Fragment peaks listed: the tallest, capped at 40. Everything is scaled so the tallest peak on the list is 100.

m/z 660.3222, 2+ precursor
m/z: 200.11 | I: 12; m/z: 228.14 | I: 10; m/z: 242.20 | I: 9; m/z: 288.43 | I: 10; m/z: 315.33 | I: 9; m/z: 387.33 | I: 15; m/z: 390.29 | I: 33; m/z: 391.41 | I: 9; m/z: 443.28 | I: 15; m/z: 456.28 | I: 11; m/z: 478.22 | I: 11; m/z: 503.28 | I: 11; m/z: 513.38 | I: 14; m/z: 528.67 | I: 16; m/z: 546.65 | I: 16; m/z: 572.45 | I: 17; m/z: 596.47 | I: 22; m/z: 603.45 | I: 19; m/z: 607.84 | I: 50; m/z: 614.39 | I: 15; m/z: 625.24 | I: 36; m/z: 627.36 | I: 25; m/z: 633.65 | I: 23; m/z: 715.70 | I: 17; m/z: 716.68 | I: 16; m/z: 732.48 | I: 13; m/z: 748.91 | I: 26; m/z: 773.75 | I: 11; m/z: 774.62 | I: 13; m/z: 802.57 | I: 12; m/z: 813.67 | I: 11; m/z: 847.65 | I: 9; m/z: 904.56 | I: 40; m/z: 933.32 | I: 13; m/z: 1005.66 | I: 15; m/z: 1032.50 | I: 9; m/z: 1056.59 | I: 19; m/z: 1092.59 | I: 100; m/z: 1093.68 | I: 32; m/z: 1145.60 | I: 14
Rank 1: [+57.0215]-AVSTGDC[+57.0215]GQVLR
Confidence: likely, 65%
Peak annotations:
288.43 → y2
387.33 → y3
572.45 → y5
732.48 → y6
904.56 → y8
1005.66 → y9
503.28 → y9^2
1092.59 → y10
596.47 → y11^2
228.14 → b2
315.33 → b3
933.32 → b9
1032.50 → b10
1145.60 → b11
1093.68 → y10 13C

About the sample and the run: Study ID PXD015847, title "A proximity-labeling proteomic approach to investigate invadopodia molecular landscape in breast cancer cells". The biological material was derived from Homo sapiens. Conditions of this sample: strain: MDA-MB-231; material: cells; extract: avidin pulldown of biotinylated proteins. Enzyme: trypsin. MS instrument: LTQ Orbitrap Velos. Fragment masses are of low resolution, good to about 0.5 m/z.